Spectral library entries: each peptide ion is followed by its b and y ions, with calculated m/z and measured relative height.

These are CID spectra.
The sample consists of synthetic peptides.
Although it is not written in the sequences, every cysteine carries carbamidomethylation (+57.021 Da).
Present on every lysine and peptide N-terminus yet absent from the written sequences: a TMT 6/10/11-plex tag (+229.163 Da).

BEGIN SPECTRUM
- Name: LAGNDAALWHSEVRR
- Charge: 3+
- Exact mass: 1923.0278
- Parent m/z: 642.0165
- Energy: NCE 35
Ion m/z|height|assignment
331.220|20|y2
343.254|130|b1
392.215|80|y6²⁺
414.291|80|b2
430.288|130|y3
471.313|30|b3
485.254|130|y7²⁺
541.796|100|y8²⁺
559.331|50|y4
577.315|40|y9²⁺
585.356|50|b4
612.833|1000|y10²⁺
646.363|30|y5
670.347|30|y11²⁺
683.359|100|b11²⁺
700.383|750|b5
727.368|10|y12²⁺
747.881|230|b12²⁺
755.879|140|y13²⁺
771.420|100|b6
783.422|130|y6
791.398|210|y14²⁺
797.415|120|b13²⁺
842.457|290|b7
875.465|870|b14²⁺
955.541|350|b8
969.501|30|y7
1141.620|160|b9
1224.660|20|y10
1278.679|10|b10
1593.822|10|b13
END SPECTRUM

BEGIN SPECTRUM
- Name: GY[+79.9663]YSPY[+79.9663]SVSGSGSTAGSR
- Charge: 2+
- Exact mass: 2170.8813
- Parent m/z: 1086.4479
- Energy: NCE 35
Ion m/z|height|assignment
319.172|50|y3
390.210|100|y4
433.702|100|y10²⁺
483.236|20|y11²⁺
491.257|120|y5
526.752|40|y12²⁺
530.221|220|b2
578.289|120|y6
635.311|290|y7
648.267|50|y13²⁺
693.285|470|b3
722.343|260|y8
740.309|40|y15²⁺
779.364|550|y9
780.317|480|b4
821.841|30|y16²⁺
866.396|830|y10
877.369|110|b5
943.356|90|y17²⁺
965.465|200|y11
1052.497|540|y12
1120.399|320|b6
1207.431|40|b7
1295.526|200|y13
1306.500|90|b8
1392.579|1000|y14
1393.532|450|b9
1450.553|80|b10
1479.611|350|y15
1537.585|30|b11
1594.607|70|b12
1642.674|110|y16
1681.639|60|b13
1782.686|10|b14
1853.723|50|b15
1910.745|20|b16
1997.777|50|b17
END SPECTRUM

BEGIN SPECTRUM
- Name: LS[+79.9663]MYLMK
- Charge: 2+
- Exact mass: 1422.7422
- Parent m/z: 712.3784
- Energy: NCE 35
Ion m/z|height|assignment
343.254|310|b1
376.276|1000|y1
392.235|10|y4²⁺
457.756|70|y5²⁺
507.316|370|y2
510.253|170|b2
541.255|90|y6²⁺
620.400|430|y3
641.293|200|b3
783.464|450|y4
804.356|200|b4
914.504|850|y5
917.440|290|b5
1048.481|230|b6
1081.502|150|y6
END SPECTRUM

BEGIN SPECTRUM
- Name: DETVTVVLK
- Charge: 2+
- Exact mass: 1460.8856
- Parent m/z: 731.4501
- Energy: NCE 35
Ion m/z|height|assignment
344.252|20|y4²⁺
345.197|500|b1
376.276|880|y1
444.310|10|y6²⁺
474.240|530|b2
489.360|950|y2
494.834|10|y7²⁺
559.355|30|y8²⁺
575.287|590|b3
588.428|1000|y3
674.356|750|b4
687.497|690|y4
775.404|500|b5
788.544|970|y5
874.472|630|b6
887.613|380|y6
973.540|870|b7
988.660|530|y7
1086.624|380|b8
1117.703|280|y8
END SPECTRUM